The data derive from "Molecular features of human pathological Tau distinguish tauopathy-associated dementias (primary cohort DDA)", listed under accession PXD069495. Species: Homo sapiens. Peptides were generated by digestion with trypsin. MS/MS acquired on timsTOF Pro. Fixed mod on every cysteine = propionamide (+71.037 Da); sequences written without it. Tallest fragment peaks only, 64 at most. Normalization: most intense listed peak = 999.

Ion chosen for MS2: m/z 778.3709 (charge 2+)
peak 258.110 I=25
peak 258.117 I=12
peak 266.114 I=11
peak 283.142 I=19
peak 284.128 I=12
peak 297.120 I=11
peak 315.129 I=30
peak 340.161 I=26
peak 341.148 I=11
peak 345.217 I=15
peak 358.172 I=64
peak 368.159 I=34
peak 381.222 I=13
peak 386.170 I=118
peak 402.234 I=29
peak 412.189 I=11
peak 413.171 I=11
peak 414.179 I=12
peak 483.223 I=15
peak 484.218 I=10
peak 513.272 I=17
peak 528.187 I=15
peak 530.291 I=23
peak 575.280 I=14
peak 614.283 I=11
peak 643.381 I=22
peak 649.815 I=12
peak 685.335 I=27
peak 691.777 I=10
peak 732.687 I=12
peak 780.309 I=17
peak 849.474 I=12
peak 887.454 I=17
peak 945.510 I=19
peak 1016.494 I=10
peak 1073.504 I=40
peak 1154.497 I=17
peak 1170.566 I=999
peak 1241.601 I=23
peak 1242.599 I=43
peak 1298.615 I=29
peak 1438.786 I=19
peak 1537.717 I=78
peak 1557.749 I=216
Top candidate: GEAGAPGEEDIQGPTK 99%
Modified residues: none
Calculated monoisotopic mass: 1554.7162 Da
Mass error: +7.1 ppm
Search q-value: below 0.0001
Protein: Secretogranin-1 (CHGB, P05060)
Residues the ladder does not order: G1-E2, E9-D10, P14-K16
Annotation:
peak 258.110 I=25 = b3+
peak 258.117 I=12 = n/a
peak 266.114 I=11 = n/a
peak 283.142 I=19 = internal QGP
peak 284.128 I=12 = n/a
peak 297.120 I=11 = b4-H2O+
peak 315.129 I=30 = b4+
peak 340.161 I=26 = n/a
peak 341.148 I=11 = n/a
peak 345.217 I=15 = y3+
peak 358.172 I=64 = a5+
peak 368.159 I=34 = b5-H2O+
peak 381.222 I=13 = n/a
peak 386.170 I=118 = b5+
peak 402.234 I=29 = y4+
peak 412.189 I=11 = n/a
peak 413.171 I=11 = n/a
peak 414.179 I=12 = n/a
peak 483.223 I=15 = b6+
peak 484.218 I=10 = n/a
peak 513.272 I=17 = y5-NH3+
peak 528.187 I=15 = n/a
peak 530.291 I=23 = y5+
peak 575.280 I=14 = n/a
peak 614.283 I=11 = n/a
peak 643.381 I=22 = y6+
peak 649.815 I=12 = y13++
peak 685.335 I=27 = y14++
peak 691.777 I=10 = n/a
peak 732.687 I=12 = n/a
peak 780.309 I=17 = b9-H2O+
peak 849.474 I=12 = n/a
peak 887.454 I=17 = y8+
peak 945.510 I=19 = n/a
peak 1016.494 I=10 = y9+
peak 1073.504 I=40 = y10+
peak 1154.497 I=17 = b12+
peak 1170.566 I=999 = y11+
peak 1241.601 I=23 = y12+
peak 1242.599 I=43 = n/a
peak 1298.615 I=29 = y13+
peak 1438.786 I=19 = n/a
peak 1537.717 I=78 = n/a
peak 1557.749 I=216 = n/a